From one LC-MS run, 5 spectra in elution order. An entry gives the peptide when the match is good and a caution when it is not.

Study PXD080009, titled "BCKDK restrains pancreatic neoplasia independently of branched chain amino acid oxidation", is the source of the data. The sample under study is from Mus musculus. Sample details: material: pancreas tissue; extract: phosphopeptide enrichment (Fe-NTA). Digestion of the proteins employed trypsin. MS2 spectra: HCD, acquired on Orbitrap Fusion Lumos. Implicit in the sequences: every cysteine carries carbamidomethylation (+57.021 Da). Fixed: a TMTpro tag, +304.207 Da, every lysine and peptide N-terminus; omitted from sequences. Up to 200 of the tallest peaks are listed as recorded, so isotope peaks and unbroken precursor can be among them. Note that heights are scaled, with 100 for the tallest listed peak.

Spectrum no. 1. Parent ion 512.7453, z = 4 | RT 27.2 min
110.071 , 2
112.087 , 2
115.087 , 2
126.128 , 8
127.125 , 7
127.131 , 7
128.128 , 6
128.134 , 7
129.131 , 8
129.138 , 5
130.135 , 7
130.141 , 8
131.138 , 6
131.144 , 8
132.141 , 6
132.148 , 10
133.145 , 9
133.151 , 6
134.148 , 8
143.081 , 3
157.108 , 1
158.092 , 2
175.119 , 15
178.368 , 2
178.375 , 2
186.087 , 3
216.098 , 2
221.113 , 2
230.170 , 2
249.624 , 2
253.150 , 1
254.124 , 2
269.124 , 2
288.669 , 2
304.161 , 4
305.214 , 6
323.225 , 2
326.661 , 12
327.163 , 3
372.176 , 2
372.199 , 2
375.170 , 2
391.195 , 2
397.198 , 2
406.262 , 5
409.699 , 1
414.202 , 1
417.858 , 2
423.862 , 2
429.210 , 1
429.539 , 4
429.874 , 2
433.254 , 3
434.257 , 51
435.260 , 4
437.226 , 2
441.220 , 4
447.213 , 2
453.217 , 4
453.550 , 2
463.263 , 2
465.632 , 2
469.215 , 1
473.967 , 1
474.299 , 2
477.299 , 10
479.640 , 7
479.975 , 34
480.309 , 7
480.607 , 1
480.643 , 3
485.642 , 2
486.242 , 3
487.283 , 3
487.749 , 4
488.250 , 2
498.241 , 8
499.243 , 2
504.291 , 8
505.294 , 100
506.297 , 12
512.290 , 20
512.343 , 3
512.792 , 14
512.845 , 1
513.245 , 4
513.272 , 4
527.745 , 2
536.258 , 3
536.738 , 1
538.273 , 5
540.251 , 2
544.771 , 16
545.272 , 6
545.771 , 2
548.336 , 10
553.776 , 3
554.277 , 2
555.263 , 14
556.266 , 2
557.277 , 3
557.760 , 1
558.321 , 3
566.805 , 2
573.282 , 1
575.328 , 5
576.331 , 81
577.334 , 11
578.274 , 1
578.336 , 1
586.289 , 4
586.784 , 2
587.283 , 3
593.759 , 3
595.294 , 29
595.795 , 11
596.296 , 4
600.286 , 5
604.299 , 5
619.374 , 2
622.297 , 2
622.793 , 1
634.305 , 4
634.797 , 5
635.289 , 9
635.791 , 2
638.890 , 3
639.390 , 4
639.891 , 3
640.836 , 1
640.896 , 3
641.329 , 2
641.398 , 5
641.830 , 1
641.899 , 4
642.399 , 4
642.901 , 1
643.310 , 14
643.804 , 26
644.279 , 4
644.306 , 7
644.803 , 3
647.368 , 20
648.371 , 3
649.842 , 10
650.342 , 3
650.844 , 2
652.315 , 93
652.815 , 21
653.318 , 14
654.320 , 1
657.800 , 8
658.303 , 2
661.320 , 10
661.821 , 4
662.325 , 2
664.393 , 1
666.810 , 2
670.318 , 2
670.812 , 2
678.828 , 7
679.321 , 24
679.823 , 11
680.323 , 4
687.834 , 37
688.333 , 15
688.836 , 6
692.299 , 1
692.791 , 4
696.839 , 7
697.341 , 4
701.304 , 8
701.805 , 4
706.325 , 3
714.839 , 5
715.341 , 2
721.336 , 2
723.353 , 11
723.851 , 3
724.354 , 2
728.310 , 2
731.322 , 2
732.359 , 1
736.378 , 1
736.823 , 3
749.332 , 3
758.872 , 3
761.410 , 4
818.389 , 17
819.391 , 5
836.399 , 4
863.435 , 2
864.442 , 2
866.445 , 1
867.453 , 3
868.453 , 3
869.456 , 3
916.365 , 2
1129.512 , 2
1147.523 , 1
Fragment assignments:
- 110.07: imm H
- 112.09: imm R-NH3
- 115.09: int(AA-CO)
- 126.13: tag reporter
- 127.13: tag reporter
- 127.13: tag reporter
- 128.13: tag reporter
- 128.13: tag reporter
- 129.13: tag reporter
- 129.14: tag reporter
- 130.14: tag reporter
- 130.14: tag reporter
- 131.14: tag reporter
- 131.14: tag reporter
- 132.14: tag reporter
- 132.15: tag reporter
- 133.15: tag reporter
- 133.15: tag reporter
- 134.15: tag reporter
- 143.08: int(AA)
- 157.11: y1-H2O
- 158.09: y1-NH3
- 175.12: y1
- 186.09: int(AN)
- 216.10: int(NT)
- 221.11: y3^2+
- 249.62: y4^2+
- 304.16: y2
- 305.21: cleaved tag
- 326.66: y6^2+
- 327.16: y6^2+ isotope
- 372.20: int(TNR)
- 406.26: a1
- 409.70: y8-H3PO4^2+
- 434.26: b1
- 435.26: b1 isotope
- 441.22: y3
- 477.30: a2
- 486.24: int(NTNR)
- 487.28: b2-H2O
- 487.75: y9-H3PO4^2+
- 488.25: y9-H3PO4^2+ isotope
- 498.24: y4
- 499.24: y4 isotope
- 505.29: b2
- 506.30: b2 isotope
- 536.74: y9^2+
- 544.77: y10-H3PO4^2+
- 545.27: y10-H3PO4^2+ isotope
- 545.77: y10-H3PO4^2+ 2nd isotope
- 548.34: a3
- 555.26: y5
- 556.27: y5 isotope
- 558.32: b3-H2O
- 566.81: b8^2+
- 576.33: b3
- 577.33: b3 isotope
- 578.34: b3 2nd isotope
- 593.76: y10^2+
- 595.29: y11-H3PO4^2+
- 595.80: y11-H3PO4^2+ isotope
- 596.30: y11-H3PO4^2+ 2nd isotope
- 619.37: a4
- 634.31: y6-H2O
- 635.29: y6-NH3
- 644.28: y11^2+
- 647.37: b4
- 648.37: b4 isotope
- 649.84: b10-H3PO4^2+
- 650.34: b10-H3PO4^2+ isotope
- 650.84: b10-H3PO4^2+ 2nd isotope
- 652.32: y6
- 653.32: y6 isotope
- 654.32: y6 2nd isotope
- 687.83: y13-H3PO4^2+
- 688.33: y13-H3PO4^2+ isotope
- 688.84: y13-H3PO4^2+ 2nd isotope
- 692.30: y12-H2O^2+
- 692.79: y12-NH3^2+
- 701.30: y12^2+
- 701.81: y12^2+ isotope
- 721.34: y7-H3PO4
- 723.35: y14-H3PO4^2+
- 723.85: y14-H3PO4^2+ isotope
- 724.35: y14-H3PO4^2+ 2nd isotope
- 728.31: y13-NH3^2+
- 736.82: y13^2+
- 758.87: y15-H3PO4^2+
- 761.41: b5
- 818.39: y8-H3PO4
- 819.39: y8-H3PO4 isotope
- 916.37: y8
Candidate: EAAANTNRPS[+79.9663]PGGHER 0.99
Molecular formula: C74[13C]7H132N27[15N]2O31P | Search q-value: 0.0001 | Precursor neutral mass: 2046.952 Da

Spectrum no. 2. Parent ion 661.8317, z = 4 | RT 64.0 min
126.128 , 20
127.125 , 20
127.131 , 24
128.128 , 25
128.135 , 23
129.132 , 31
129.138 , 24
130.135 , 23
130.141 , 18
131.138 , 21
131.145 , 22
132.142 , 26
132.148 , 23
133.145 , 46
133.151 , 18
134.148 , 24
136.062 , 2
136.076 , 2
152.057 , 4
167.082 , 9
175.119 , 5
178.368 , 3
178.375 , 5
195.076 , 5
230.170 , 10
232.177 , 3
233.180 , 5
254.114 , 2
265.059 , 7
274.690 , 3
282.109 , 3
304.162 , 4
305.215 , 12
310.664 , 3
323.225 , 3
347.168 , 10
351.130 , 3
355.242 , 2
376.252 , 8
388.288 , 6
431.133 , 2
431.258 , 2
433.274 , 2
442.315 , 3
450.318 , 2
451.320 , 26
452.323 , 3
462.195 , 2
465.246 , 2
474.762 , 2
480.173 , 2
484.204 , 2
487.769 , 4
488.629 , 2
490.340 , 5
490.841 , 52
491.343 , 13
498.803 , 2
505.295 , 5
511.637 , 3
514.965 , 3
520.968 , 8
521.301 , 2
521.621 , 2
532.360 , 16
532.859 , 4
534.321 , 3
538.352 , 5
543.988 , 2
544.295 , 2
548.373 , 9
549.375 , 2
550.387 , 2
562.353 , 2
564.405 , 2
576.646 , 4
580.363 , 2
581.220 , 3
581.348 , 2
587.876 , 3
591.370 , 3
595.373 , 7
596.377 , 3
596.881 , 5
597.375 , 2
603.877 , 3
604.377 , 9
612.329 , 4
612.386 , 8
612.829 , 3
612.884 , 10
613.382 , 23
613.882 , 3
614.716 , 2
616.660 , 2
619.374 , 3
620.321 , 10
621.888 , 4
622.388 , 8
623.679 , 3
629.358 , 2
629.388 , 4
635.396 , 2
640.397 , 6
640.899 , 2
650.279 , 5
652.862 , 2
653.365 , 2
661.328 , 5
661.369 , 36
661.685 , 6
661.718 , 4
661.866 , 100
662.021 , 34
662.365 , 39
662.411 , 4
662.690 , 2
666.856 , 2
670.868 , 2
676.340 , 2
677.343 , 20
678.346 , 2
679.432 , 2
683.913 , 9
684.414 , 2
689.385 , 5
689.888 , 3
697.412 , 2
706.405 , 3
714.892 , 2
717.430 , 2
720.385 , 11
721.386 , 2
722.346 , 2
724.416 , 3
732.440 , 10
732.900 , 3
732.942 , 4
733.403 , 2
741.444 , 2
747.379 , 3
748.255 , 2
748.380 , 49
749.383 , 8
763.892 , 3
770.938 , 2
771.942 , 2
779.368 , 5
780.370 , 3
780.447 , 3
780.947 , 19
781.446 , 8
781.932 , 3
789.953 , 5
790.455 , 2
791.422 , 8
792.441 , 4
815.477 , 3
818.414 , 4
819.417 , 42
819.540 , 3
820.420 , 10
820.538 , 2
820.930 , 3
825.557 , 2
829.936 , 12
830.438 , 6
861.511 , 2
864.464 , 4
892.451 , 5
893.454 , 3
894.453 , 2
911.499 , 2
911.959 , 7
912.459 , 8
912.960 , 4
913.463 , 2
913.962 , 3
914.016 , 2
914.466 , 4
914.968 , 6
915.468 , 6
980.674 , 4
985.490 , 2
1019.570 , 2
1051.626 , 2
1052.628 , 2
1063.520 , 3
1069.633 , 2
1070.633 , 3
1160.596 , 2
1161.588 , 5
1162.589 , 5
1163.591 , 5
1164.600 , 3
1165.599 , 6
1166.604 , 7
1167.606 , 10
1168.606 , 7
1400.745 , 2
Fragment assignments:
- 126.13: tag reporter
- 127.13: tag reporter
- 127.13: tag reporter
- 128.13: tag reporter
- 128.14: tag reporter
- 129.13: tag reporter
- 129.14: tag reporter
- 130.14: tag reporter
- 130.14: tag reporter
- 131.14: tag reporter
- 131.15: tag reporter
- 132.14: tag reporter
- 132.15: tag reporter
- 133.15: tag reporter
- 133.15: tag reporter
- 134.15: tag reporter
- 305.22: cleaved tag
- 376.25: b1
- 442.32: y2^2+
- 451.32: y1
- 452.32: y1 isotope
- 490.84: y3^2+
- 491.34: y3^2+ isotope
- 505.30: b2
- 532.36: y4-H3PO4^2+
- 532.86: y4-H3PO4^2+ isotope
- 581.35: y4^2+
- 596.88: y5-H3PO4^2+
- 620.32: b3
- 640.40: y6-H3PO4^2+
- 640.90: y6-H3PO4^2+ isotope
- 677.34: b4
- 678.35: b4 isotope
- 683.91: y7-H3PO4^2+
- 684.41: y7-H3PO4^2+ isotope
- 689.39: y6^2+
- 689.89: y6^2+ isotope
- 720.39: a5
- 721.39: a5 isotope
- 732.44: y8-H3PO4^2+
- 732.90: y7^2+
- 732.94: y8-H3PO4^2+ isotope
- 733.40: y7^2+ isotope
- 748.38: b5
- 749.38: b5 isotope
- 791.42: a6
- 819.42: b6
- 820.42: b6 isotope
- 864.46: y10-H3PO4^2+
- 980.67: y3
- 985.49: b8-H3PO4
Candidate: AEDGAAPS[+79.9663]PSSET[+79.9663]PKK 0.99
Molecular formula: C89[13C]21H183N21[15N]6O42P2 | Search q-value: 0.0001 | Precursor neutral mass: 2643.298 Da

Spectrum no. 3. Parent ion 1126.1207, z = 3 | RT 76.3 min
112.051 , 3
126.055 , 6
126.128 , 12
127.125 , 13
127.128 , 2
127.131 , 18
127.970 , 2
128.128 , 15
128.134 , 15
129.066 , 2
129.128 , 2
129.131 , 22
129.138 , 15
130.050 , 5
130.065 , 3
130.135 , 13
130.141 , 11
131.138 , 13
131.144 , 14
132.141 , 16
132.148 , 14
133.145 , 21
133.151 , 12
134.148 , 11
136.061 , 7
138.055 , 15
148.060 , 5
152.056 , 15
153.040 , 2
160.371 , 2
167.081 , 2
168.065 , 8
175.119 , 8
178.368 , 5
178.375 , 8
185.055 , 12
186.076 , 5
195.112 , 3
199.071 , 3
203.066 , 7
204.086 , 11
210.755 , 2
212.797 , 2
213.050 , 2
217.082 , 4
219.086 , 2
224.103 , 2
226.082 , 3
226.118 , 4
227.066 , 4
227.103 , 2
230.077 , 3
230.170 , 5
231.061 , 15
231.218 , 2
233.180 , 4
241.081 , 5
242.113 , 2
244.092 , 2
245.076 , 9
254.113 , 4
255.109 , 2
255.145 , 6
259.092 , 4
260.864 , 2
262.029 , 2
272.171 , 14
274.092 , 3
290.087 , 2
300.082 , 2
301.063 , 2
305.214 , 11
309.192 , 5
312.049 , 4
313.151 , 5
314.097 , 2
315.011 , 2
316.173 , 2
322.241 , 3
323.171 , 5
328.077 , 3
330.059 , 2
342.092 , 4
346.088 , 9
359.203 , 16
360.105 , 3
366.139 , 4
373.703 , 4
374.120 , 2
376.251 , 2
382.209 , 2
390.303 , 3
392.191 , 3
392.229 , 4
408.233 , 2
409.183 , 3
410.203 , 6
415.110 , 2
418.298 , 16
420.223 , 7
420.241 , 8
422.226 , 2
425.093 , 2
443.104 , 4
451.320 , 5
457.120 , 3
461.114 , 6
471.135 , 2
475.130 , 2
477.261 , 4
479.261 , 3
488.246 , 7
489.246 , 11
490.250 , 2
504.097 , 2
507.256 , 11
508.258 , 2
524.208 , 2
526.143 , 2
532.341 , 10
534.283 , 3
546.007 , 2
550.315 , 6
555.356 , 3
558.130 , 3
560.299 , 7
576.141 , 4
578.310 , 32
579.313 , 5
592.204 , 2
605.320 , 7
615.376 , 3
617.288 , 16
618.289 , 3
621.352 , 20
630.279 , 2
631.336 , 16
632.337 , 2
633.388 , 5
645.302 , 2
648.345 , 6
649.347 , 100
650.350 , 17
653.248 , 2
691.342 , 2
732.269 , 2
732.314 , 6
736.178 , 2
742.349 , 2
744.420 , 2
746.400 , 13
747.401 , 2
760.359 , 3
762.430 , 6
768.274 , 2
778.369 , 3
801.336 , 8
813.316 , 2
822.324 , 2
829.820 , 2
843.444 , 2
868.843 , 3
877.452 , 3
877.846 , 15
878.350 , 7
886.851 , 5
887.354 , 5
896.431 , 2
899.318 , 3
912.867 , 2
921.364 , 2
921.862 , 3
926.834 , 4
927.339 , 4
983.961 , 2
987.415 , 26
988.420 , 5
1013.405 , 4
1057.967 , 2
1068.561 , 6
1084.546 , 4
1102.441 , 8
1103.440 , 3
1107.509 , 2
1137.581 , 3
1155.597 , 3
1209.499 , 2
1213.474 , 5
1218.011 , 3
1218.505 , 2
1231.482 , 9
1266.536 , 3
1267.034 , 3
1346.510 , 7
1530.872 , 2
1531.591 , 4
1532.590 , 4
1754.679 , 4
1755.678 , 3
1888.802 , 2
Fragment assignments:
- 126.13: tag reporter
- 127.13: tag reporter
- 127.13: tag reporter
- 127.13: tag reporter
- 128.13: tag reporter
- 128.13: tag reporter
- 129.13: tag reporter
- 129.13: tag reporter
- 129.14: tag reporter
- 130.14: tag reporter
- 130.14: tag reporter
- 131.14: tag reporter
- 131.14: tag reporter
- 132.14: tag reporter
- 132.15: tag reporter
- 133.15: tag reporter
- 133.15: tag reporter
- 134.15: tag reporter
- 175.12: y1
- 195.11: int(PP)
- 199.07: int(ES-H2O)
- 217.08: int(ES)
- 224.10: int(PGS-H2O)
- 226.12: int(PQ)
- 227.07: int(DE-H2O)
- 241.08: int(EE-H2O)
- 242.11: int(PGS)
- 244.09: int(QD)
- 245.08: int(DE)
- 255.15: y2-NH3
- 259.09: int(EE)
- 272.17: y2
- 305.21: cleaved tag
- 313.15: int(PQS)
- 323.17: int(PPQ)
- 342.09: int(DED-H2O)
- 359.20: y3
- 360.11: int(DED)
- 374.12: int(DEE)
- 410.20: int(PPQS)
- 420.22: int(PPPQ)
- 420.24: b1
- 477.26: b2
- 488.25: y4
- 507.26: int(PPPQS)
- 508.26: int(PPPQS) isotope
- 550.32: a3
- 560.30: b3-H2O
- 578.31: b3
- 579.31: b3 isotope
- 592.20: y9-NH3^2+
- 617.29: y5
- 618.29: y5 isotope
- 621.35: a4
- 631.34: b4-H2O
- 632.34: b4-H2O isotope
- 649.35: b4
- 650.35: b4 isotope
- 732.31: y6
- 746.40: b5
- 747.40: b5 isotope
- 801.34: y7-H3PO4
- 843.44: b6
- 886.85: y16-H3PO4^2+
- 887.35: y16-H3PO4^2+ isotope
- 899.32: y7
- 926.83: y16-H2O^2+
- 927.34: y16-H2O^2+ isotope
- 987.42: y8-H3PO4
- 988.42: y8-H3PO4 isotope
- 1068.56: b8
- 1102.44: y9-H3PO4
- 1103.44: y9-H3PO4 isotope
- 1137.58: b9-H2O
- 1155.60: b9
- 1231.48: y10-H3PO4
- 1346.51: y11-H3PO4
- 1531.59: y13-H3PO4
- 1532.59: y13-H3PO4 isotope
Candidate: DGTAPPPQSPSS[+79.9663]PGSGQDEDWS[+79.9663]DEESPR 0.70 or DGTAPPPQSPS[+79.9663]SPGSGQDEDWS[+79.9663]DEESPR 0.15 or DGTAPPPQSPSSPGS[+79.9663]GQDEDWS[+79.9663]DEESPR 0.10 or DGTAPPPQS[+79.9663]PSSPGSGQDEDWS[+79.9663]DEESPR 0.05
Localization is not certain.
Precursor neutral mass: 3375.340 Da

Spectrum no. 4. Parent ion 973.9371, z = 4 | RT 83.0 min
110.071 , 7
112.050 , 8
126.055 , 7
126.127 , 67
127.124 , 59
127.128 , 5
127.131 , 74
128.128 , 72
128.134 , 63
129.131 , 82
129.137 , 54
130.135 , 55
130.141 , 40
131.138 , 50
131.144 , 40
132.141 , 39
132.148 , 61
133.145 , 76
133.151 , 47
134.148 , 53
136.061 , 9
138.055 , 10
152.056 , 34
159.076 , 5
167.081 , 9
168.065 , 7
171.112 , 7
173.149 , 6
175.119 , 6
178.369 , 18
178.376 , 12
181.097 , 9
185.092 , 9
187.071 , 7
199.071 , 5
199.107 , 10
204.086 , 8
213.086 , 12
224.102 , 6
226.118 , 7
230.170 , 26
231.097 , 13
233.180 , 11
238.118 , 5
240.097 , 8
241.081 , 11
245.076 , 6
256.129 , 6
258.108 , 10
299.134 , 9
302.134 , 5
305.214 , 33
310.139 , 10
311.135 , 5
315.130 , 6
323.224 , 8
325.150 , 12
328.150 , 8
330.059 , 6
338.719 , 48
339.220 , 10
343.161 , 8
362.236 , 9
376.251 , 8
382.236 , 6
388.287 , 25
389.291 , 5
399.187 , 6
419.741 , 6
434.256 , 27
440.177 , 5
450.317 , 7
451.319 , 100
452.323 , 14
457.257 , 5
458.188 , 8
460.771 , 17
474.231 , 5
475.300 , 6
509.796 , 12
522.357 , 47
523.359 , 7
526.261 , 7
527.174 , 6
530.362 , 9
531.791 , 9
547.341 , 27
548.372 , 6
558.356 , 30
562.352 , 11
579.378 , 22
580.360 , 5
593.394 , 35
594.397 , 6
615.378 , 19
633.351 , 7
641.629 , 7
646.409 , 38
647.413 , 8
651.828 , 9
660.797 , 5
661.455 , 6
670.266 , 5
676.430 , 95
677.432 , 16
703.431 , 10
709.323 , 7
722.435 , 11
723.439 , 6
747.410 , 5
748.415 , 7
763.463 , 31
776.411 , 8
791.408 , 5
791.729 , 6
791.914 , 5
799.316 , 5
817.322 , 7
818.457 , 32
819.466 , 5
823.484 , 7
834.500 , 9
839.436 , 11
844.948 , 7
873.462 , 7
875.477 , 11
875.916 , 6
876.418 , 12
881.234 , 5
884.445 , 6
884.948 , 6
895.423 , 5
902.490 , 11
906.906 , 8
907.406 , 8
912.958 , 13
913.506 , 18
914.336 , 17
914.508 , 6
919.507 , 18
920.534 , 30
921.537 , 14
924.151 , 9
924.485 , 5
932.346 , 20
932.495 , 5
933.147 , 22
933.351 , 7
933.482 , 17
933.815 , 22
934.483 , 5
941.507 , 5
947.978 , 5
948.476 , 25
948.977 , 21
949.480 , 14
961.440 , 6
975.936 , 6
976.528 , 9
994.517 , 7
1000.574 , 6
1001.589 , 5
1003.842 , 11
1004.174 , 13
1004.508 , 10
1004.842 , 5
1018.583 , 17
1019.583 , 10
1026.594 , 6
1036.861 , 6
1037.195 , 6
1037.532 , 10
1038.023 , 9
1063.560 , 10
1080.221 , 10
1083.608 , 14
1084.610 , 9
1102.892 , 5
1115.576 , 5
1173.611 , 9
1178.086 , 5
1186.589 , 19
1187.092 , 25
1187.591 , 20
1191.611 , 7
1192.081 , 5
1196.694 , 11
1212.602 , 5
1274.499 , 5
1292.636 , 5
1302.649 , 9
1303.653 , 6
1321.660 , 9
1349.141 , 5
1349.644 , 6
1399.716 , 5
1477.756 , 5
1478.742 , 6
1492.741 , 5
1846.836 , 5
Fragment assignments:
- 126.13: tag reporter
- 127.12: tag reporter
- 127.13: tag reporter
- 127.13: tag reporter
- 128.13: tag reporter
- 128.13: tag reporter
- 129.13: tag reporter
- 129.14: tag reporter
- 130.14: tag reporter
- 130.14: tag reporter
- 131.14: tag reporter
- 131.14: tag reporter
- 132.14: tag reporter
- 132.15: tag reporter
- 133.15: tag reporter
- 133.15: tag reporter
- 134.15: tag reporter
- 238.12: int(PSA-H2O)
- 256.13: int(PSA)
- 305.21: cleaved tag
- 315.13: int(QEG)
- 338.72: y3^2+
- 339.22: y3^2+ isotope
- 343.16: int(PSAS)
- 382.24: y4^2+
- 434.26: b1
- 451.32: y1
- 452.32: y1 isotope
- 509.80: y7^2+
- 547.34: b2
- 562.35: y2-NH3
- 579.38: y2
- 646.41: b3
- 647.41: b3 isotope
- 676.43: y3
- 677.43: y3 isotope
- 703.43: b4
- 763.46: y4
- 818.46: b5
- 819.47: b5 isotope
- 834.50: y5
- 919.51: b6
- 976.53: b7
- 1000.57: y7-H2O
- 1018.58: y7
- 1019.58: y7 isotope
- 1063.56: b8
- 1173.61: b9-H2O
- 1191.61: b9
- 1302.65: b10-H2O
- 1303.65: b10-H2O isotope
- 1492.74: y11
- 1846.84: b15-NH3
Candidate: ELVGDTGSQEGDNEQPS[+79.9663]GSETEEDPSASPQK 0.35 or ELVGDTGSQEGDNEQPSGS[+79.9663]ETEEDPSASPQK 0.35 or ELVGDTGSQEGDNEQPSGSET[+79.9663]EEDPSASPQK 0.15 or ELVGDTGS[+79.9663]QEGDNEQPSGSETEEDPSASPQK 0.10
Localization is not certain.
Precursor neutral mass: 3891.719 Da

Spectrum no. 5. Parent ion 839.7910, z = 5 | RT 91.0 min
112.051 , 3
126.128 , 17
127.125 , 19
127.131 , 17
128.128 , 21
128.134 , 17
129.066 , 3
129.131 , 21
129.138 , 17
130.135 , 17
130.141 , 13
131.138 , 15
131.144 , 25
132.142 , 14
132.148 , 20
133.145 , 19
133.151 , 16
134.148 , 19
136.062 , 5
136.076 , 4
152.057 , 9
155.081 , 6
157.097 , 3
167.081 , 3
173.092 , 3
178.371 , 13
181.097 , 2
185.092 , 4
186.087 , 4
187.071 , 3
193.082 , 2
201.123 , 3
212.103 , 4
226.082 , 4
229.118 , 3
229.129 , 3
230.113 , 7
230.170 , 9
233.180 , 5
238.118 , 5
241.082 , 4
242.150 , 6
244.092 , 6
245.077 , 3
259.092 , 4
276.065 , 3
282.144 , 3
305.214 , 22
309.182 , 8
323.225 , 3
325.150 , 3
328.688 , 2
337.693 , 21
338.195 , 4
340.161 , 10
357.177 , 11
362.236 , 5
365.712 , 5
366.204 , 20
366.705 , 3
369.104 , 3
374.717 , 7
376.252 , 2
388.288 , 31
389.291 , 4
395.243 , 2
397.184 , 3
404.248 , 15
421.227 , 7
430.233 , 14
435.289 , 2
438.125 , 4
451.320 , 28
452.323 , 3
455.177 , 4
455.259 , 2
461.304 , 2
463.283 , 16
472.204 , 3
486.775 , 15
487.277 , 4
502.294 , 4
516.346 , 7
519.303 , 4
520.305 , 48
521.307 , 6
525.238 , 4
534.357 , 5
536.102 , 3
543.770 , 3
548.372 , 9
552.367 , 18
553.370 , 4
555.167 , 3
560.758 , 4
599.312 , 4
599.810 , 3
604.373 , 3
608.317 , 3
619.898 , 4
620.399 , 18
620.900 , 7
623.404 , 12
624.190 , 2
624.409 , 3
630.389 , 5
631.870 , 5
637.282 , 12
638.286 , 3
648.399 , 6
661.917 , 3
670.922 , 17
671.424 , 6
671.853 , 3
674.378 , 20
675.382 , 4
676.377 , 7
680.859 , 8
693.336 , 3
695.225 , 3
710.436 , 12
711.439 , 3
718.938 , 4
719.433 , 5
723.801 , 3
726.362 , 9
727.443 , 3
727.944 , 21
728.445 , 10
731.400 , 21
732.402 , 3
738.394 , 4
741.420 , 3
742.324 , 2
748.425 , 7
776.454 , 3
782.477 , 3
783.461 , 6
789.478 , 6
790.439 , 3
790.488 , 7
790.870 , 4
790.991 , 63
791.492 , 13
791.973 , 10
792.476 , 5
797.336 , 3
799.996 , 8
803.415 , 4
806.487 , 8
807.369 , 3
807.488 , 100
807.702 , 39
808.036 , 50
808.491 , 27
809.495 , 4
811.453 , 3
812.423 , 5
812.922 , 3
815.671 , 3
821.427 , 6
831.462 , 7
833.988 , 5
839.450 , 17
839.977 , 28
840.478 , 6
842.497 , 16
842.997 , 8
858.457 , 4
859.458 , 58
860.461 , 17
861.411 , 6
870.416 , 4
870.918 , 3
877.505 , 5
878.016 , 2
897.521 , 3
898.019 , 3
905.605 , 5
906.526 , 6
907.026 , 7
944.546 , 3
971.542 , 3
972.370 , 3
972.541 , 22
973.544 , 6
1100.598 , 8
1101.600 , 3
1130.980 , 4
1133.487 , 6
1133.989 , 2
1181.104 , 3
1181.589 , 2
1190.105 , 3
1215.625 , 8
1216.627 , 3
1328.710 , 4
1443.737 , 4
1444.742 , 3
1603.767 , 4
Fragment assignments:
- 126.13: tag reporter
- 127.13: tag reporter
- 127.13: tag reporter
- 128.13: tag reporter
- 128.13: tag reporter
- 129.07: int(GA)
- 129.13: tag reporter
- 129.14: tag reporter
- 130.14: tag reporter
- 130.14: tag reporter
- 131.14: tag reporter
- 131.14: tag reporter
- 132.14: tag reporter
- 132.15: tag reporter
- 133.15: tag reporter
- 133.15: tag reporter
- 134.15: tag reporter
- 155.08: int(GP)
- 157.10: int(PS-CO)
- 167.08: int(PS-H2O)
- 173.09: int(AT)
- 185.09: int(PS)
- 186.09: int(GQ)
- 187.07: int(EG)
- 201.12: int(DL-CO)
- 212.10: int(GPG)
- 229.12: int(DL)
- 230.11: int(TQ)
- 242.15: int(QL)
- 244.09: int(QD)
- 245.08: int(DE)
- 276.07: int(DC)
- 305.21: cleaved tag
- 340.16: int(PGGQ)
- 357.18: int(LQD)
- 362.24: b1
- 395.24: y5-H2O^2+
- 404.25: y5^2+
- 435.29: a2
- 451.32: y1
- 452.32: y1 isotope
- 463.28: b2
- 472.20: int(QDLD)
- 502.29: b3-H2O
- 520.31: b3
- 521.31: b3 isotope
- 534.36: y2-H2O
- 552.37: y2
- 553.37: y2 isotope
- 620.40: y6^2+
- 620.90: y6^2+ isotope
- 623.40: y3
- 624.41: y3 isotope
- 630.39: int(NTK-H2O)
- 648.40: int(NTK)
- 661.92: y7-H2O^2+
- 670.92: y7^2+
- 671.42: y7^2+ isotope
- 674.38: b5
- 675.38: b5 isotope
- 710.44: y4
- 711.44: y4 isotope
- 718.94: y8-H2O^2+
- 719.43: y8-NH3^2+
- 727.94: y8^2+
- 728.45: y8^2+ isotope
- 731.40: b6
- 732.40: b6 isotope
- 776.45: int(QNTK)
- 783.46: y9-NH3^2+
- 789.48: y5-H2O
- 791.97: y9^2+
- 792.48: y9^2+ isotope
- 807.49: y5
- 808.49: y5 isotope
- 809.50: y5 2nd isotope
- 831.46: a7
- 833.99: y10-NH3^2+
- 842.50: y10^2+
- 843.00: y10^2+ isotope
- 859.46: b7
- 860.46: b7 isotope
- 897.52: y12-H2O^2+
- 898.02: y12-H2O^2+ isotope
- 906.53: y12^2+
- 907.03: y12^2+ isotope
- 944.55: a8
- 972.54: b8
- 973.54: b8 isotope
- 1100.60: b9
- 1101.60: b9 isotope
- 1215.63: b10
- 1216.63: b10 isotope
- 1328.71: b11
- 1443.74: b12
- 1444.74: b12 isotope
- 1603.77: b13
Candidate: GTGPGGQLQDLDCS[+79.9663]S[+79.9663]SDDEGATQNTKPSATK 0.35 or GTGPGGQLQDLDCSS[+79.9663]S[+79.9663]DDEGATQNTKPSATK 0.30 or GTGPGGQLQDLDCS[+79.9663]SS[+79.9663]DDEGATQNTKPSATK 0.30
Localization is not certain.
Precursor neutral mass: 4193.919 Da